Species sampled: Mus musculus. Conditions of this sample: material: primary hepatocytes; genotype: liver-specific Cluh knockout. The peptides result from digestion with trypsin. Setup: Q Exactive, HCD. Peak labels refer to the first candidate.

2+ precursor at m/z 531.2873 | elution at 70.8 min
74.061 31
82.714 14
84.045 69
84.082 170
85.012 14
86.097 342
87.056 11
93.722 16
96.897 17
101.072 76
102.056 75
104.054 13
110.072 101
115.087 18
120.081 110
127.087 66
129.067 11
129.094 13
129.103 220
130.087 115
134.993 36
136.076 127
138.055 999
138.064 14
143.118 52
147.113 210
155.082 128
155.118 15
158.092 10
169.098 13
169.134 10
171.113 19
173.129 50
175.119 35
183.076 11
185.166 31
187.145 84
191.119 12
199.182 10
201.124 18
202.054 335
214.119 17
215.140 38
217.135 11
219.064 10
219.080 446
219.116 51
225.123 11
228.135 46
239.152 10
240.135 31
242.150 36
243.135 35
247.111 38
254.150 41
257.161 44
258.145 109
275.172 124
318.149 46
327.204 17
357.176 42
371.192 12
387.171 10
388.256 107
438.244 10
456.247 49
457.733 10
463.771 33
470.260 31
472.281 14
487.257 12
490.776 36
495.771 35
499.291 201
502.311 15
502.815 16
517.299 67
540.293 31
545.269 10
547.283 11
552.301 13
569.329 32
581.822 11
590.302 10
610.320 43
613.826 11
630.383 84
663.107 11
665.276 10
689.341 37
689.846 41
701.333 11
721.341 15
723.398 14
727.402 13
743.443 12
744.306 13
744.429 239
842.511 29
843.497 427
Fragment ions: [(147.113, "y1"), (275.172, "y2"), (388.256, "y3"), (517.299, "y4"), (630.383, "y5"), (744.429, "y6"), (843.497, "y7"), (495.771, "y8(2+)"), (219.080, "b2"), (318.149, "b3"), (129.103, "y1-H2O"), (130.087, "y1-NH3"), (257.161, "y2-H2O"), (258.145, "y2-NH3"), (499.291, "y4-H2O"), (727.402, "y6-NH3"), (463.771, "y8-CH4SO(2+)"), (487.257, "y8-NH3(2+)"), (155.082, "b2-CH4SO"), (254.150, "b3-CH4SO"), (610.320, "b6-CH4SO"), (327.204, "VNL internal"), (357.176, "NLQ[Deamidated] internal"), (371.192, "Q[Deamidated]IQ internal"), (456.247, "VNLQ[Deamidated] internal"), (470.260, "NLQ[Deamidated]I internal"), (84.045, "imm(Q-NH3)"), (84.082, "imm(K-NH3)"), (86.097, "imm(L/I)"), (87.056, "imm(N)"), (101.072, "imm(Q)"), (104.054, "imm(M)")]
Suggested sequence: AM[Oxidation]VNLQ[Deamidated]IQK - near certain, 99%
Modified residues: oxidation on M2 and deamidation on Q6; Monoisotopic mass: 1060.5587 Da; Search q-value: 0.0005; Protein's organism: Mus musculus; Precursor neutral mass: 1060.560 Da